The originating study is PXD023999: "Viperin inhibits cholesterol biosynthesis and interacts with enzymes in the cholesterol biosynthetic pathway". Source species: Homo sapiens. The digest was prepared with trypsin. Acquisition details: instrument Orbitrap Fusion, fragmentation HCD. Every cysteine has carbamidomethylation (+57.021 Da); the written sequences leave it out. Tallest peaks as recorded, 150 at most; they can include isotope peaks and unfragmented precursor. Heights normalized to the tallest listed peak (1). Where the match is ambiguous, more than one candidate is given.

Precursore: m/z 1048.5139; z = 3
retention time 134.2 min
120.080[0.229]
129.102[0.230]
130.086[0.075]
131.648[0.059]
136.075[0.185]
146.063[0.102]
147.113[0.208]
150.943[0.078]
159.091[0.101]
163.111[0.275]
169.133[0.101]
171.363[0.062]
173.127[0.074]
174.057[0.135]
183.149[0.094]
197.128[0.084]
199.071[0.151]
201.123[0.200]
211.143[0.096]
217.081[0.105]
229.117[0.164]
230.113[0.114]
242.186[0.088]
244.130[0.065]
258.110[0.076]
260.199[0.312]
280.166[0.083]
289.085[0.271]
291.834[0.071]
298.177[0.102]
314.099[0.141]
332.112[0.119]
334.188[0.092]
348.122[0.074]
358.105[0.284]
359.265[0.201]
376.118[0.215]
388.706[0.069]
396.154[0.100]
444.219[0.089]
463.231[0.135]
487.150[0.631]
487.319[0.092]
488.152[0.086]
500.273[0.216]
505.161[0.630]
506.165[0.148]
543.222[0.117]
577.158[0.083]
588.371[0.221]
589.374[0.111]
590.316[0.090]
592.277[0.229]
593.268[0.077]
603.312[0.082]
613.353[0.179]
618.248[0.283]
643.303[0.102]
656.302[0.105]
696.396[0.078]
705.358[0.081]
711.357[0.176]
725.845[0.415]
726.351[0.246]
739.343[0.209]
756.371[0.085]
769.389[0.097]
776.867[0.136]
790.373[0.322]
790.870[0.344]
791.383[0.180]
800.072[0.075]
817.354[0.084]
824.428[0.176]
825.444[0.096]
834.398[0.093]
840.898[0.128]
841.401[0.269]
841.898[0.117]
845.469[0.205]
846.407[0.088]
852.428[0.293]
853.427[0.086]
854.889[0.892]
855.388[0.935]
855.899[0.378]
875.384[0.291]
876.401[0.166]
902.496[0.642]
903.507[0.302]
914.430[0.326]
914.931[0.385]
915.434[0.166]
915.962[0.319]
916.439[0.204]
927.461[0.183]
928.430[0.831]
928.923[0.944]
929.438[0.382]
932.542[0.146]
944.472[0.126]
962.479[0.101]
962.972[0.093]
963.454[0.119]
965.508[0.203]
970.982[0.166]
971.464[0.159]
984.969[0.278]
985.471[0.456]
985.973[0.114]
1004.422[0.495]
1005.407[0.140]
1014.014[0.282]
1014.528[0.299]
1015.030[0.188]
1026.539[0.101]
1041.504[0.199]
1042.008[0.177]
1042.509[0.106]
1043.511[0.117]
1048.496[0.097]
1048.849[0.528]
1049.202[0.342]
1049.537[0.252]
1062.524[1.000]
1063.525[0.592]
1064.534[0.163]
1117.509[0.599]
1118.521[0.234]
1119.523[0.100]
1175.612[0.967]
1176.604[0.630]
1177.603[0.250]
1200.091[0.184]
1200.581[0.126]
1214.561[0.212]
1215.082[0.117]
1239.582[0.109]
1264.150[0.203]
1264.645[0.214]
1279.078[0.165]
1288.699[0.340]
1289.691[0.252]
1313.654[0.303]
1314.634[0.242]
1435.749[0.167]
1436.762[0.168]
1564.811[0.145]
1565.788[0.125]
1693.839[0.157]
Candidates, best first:
- (ac)-MDSELKEEIPVHEEFILCGGAETQVLK 0.99
Modified residues: acetylation on the N-terminus | Formula: C137H219N33O47S2 | Monoisotopic mass: 3142.5203 Da | Share of listed intensity explained: 60% | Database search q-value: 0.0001 | From protein: Lipid droplet-associated hydrolase (LDAH, Q9H6V9) | Measured neutral mass: 3142.520 Da | Order not fixed by the main ion series: K6-E7, G20-E22
Explained peaks: 1062.524 (y10+), 1175.612 (y11+), 855.388 (b14++ M+1), 854.889 (b14++), 928.430 (b15++), 902.496 (y9+), 487.150 (b4-H2O+), 505.161 (b4+), 1117.509 (b9+), 1063.525 (y10+ M+1), 1004.422 (b8+), 985.471 (b16++ M+1), 725.845 (b12++), 790.870 (b13++ M+1), 1288.699 (y12+), 790.373 (b13++), 915.962 (y16++), 260.199 (y2+), 1313.654 (b11+), 903.507 (y9+ M+1), 875.384 (b7+), 358.105 (b3-H2O+), 618.248 (b5+), 1014.014 (y18++), 984.969 (b16++), 289.085 (b2+), 726.351 (b12++ M+1), 1118.521 (b9+ M+1), 129.102 (y1-H2O+), 120.080 (Imm-F), 592.277 (PVHEE internal), 588.371 (y5+), 500.273 (ELKE internal), 376.118 (b3+), 1214.561 (b10+), 739.343 (PVHEEF internal), 147.113 (y1+), 845.469 (y8+), 965.508 (y17++), 359.265 (y3+), 1041.504 (b17++), 1042.008 (b17++ M+1), 1436.762 (y13+ M+1), 1435.749 (y13+), 1064.534 (y10+ M+2), 1693.839 (y15+), 199.071 (SE-H2O internal), 506.165 (b4+ M+1), 1564.811 (y14+), 314.099 (DSE-H2O internal), 463.231 (PVHE internal), 174.057 (b1+), 332.112 (DSE internal), 543.222 (HEEF internal), 230.113 (TQ internal), 985.973 (b16++ M+2), 589.374 (y5+ M+1), 1042.509 (b17++ M+2), 217.081 (SE internal), 146.063 (a1+), 169.133 (PV-CO internal), 396.154 (HEE internal), 1119.523 (b9+ M+2), 211.143 (IP internal), 183.149 (IP-CO internal), 487.319 (y4+), 334.188 (PVH internal), 242.186 (y2-H2O+), 488.152 (b4-H2O+ M+1), 197.128 (PV internal), 258.110 (GAE internal), 130.086 (y1-NH3+), 348.122 (a3+)